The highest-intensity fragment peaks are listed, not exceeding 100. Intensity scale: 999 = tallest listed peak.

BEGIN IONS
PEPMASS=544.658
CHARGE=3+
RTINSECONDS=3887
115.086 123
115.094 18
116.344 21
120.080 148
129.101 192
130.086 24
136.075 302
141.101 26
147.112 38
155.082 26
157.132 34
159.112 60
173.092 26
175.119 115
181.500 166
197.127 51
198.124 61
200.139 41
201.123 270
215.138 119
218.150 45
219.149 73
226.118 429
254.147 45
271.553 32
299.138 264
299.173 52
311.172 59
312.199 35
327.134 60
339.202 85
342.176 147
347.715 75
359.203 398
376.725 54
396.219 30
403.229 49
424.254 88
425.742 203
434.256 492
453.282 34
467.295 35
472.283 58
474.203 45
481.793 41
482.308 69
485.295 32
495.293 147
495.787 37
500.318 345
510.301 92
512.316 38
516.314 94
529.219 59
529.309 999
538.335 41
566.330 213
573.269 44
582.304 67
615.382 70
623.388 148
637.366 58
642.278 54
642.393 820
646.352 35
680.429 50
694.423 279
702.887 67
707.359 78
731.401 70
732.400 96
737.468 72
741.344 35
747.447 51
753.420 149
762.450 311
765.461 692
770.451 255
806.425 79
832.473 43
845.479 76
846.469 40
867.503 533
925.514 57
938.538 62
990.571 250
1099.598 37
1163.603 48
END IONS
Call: KAPGVGLAAPQIGIPSR
Chance of being right: 0.99
Close rivals: nothing close
Monoisotopic mass: 1630.9519 Da
Cleavages seen: 12 of 16
From protein: Peptide deformylase (KIW84_077053, A0A9D4VZQ5)
Residues: 113-129
Precursor neutral mass: 1630.952 Da
Residues the ladder does not order: K1-A2, P3-V5, P15-S16
Identified fragments:
y1 175.119
y3 359.203
y4 472.283
y5 529.309
y6 642.393
y7 770.451
y8 867.503
y8²⁺ 434.256
y9 938.538
b2 200.139
b5 453.282
b6 510.301
b7 623.388
b7²⁺ 312.199
b8 694.423
b8²⁺ 347.715
b9 765.461
b11 990.571
b11²⁺ 495.787
y3-NH3 342.176
y7-NH3 753.420
y7-H2O²⁺ 376.725
y8-NH3²⁺ 425.742
b8-NH3²⁺ 339.202
b9-H2O 747.447
b10-NH3 845.479
a6 482.308
a9 737.468
internal-PG 155.082
internal-PQ-CO 198.124
internal-PQ 226.118
internal-PGV 254.147
internal-QIG 299.173
internal-PGVG 311.172
internal-PGVGL 424.254
internal-PGVGLA 495.293

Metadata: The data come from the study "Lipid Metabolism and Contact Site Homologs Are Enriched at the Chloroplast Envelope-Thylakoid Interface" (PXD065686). The sample was prepared from Lathyrus oleraceus. Sample details: material: chloroplast membrane fraction; extract: sucrose gradient membrane fraction, in-gel tryptic digest. Proteins were proteolysed with trypsin. The experiment used Orbitrap Eclipse as its mass spectrometer.